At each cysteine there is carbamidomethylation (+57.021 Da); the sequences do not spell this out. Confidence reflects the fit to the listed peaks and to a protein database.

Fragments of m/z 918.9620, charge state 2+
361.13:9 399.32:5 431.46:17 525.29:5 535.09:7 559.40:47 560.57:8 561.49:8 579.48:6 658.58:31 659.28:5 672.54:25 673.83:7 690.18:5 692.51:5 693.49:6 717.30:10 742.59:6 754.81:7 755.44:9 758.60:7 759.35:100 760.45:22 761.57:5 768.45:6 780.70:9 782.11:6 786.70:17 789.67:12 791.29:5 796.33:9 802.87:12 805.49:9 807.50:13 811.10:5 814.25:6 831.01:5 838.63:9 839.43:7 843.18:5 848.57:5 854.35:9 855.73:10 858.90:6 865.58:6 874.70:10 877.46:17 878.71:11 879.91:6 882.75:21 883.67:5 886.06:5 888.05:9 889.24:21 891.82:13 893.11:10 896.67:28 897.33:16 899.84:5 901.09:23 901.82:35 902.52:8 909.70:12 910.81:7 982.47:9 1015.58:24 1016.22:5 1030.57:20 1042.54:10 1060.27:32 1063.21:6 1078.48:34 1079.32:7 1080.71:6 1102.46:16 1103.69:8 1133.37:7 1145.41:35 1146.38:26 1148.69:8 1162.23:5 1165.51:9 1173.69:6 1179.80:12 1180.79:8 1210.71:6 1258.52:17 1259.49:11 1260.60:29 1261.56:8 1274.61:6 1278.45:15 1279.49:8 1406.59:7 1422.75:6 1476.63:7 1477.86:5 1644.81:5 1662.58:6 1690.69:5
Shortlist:
1. ASGSLYIDDGVSIQQQR [99%]
Modified residues: none | Formula: C77H125N23O29 | Monoisotopic mass: 1835.9014 Da | Error: +4.4 ppm | Protein: Probable alpha/beta-glucosidase agdC (M408DRAFT_328656, A0A0C2XLJ6) | Species: Serendipita vermifera
What each peak is:
- y3, 431.46
- y4, 559.40
- y4 iso1, 560.57
- y5, 672.54
- b7, 692.51
- y6, 759.35
- y6 iso1, 760.45
- b8, 807.50
- y9, 1030.57
- b11, 1078.48
- b11 iso1, 1079.32
- y10, 1145.41
- y10 iso1, 1146.38
- b12, 1165.51
- y11, 1258.52
- y11 iso1, 1259.49
- b13-H2O, 1260.60
- b13-H2O iso1, 1261.56
- b13, 1278.45
- b13 iso1, 1279.49
- b14, 1406.59
- b16-H2O, 1644.81
- b16, 1662.58

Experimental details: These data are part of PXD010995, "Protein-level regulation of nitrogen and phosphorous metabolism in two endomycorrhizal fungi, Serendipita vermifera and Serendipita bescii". The material is from Serendipita vermifera MAFF 305830. Experimental condition: method: 2D LC-MS/MS, LTQ Orbitrap. Digestion enzyme: trypsin. MS2 resolution: low (0.5 m/z tolerance).